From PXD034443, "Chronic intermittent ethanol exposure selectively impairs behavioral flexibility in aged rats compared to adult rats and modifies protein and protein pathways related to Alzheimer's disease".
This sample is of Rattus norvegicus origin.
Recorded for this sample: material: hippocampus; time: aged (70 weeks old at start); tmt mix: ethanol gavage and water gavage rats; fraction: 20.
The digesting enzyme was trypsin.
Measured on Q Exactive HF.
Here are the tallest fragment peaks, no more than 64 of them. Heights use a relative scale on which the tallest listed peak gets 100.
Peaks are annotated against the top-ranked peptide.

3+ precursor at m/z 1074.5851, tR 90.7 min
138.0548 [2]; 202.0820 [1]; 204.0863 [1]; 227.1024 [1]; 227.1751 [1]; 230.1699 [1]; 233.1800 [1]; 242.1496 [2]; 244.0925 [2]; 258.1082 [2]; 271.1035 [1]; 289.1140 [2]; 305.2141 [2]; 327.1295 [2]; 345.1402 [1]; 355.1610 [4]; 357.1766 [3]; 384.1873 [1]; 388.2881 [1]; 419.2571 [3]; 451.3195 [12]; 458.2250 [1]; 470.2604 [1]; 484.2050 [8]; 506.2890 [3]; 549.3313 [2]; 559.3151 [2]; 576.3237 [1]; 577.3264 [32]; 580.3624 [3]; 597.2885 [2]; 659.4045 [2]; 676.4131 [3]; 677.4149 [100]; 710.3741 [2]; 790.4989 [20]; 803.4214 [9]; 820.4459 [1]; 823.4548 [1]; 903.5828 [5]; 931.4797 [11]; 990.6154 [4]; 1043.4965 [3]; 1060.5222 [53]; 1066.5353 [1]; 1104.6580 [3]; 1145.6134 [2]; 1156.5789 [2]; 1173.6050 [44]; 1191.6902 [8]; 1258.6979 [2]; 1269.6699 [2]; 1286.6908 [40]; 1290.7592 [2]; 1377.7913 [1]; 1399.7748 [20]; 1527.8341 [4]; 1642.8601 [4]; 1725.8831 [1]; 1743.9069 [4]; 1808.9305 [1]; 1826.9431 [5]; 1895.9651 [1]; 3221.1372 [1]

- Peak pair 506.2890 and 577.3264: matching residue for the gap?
  Delta = 71.0374; match: alanine (A) (residue mass 71.0371).

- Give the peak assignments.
  451.3195: y_1, 580.3624: y_2, 677.4149: y_3, 790.4989: y_4, 903.5828: y_5, 990.6154: y_6, 1104.6580: y_7, 1191.6902: y_8, 1290.7592: y_9, 1377.7913: y_10, 419.2571: b_1, 506.2890: b_2, 577.3264: b_3, 803.4214: b_5, 931.4797: b_6, 1060.5222: b_7, 1173.6050: b_8, 1286.6908: b_9, 1399.7748: b_10, 1527.8341: b_11, 1642.8601: b_12, 1743.9069: b_13, 659.4045: y_3-H2O, 559.3151: b_3-H2O, 1043.4965: b_7-NH3, 1156.5789: b_8-NH3, 1269.6699: b_9-NH3, 1725.8831: b_13-H2O, 1826.9431: b_14-H2O, 549.3313: a_3, 1145.6134: a_8, 1258.6979: a_9, 202.0820: int. SN, 227.1024: int. PE, 227.1751: int. LL, 242.1496: int. LQ, 244.0925: int. QD, 258.1082: int. EQ, 271.1035: int. SNS-H2O, 289.1140: int. SNS, 327.1295: int. QDT-H2O, 345.1402: int. QDT, 355.1610: int. PEQ, 357.1766: int. LQD, 458.2250: int. LQDT, 470.2604: int. LLQD, 484.2050: int. PEQE, 597.2885: int. PEQEL, 710.3741: int. PEQELL, 305.2141: intact tag

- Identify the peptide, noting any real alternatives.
  (tmtpro)-NSAPEQELLLQDTTSVSNSLLPEK(tmtpro) (prob. 0.99)

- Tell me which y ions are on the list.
  y1, y2, y3, y4, y5, y6, y7, y8, y9 and y10.

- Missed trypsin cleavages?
  No missed cleavages.

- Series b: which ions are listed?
  b1, b2, b3, b5, b6, b7, b8, b9, b10, b11, b12 and b13.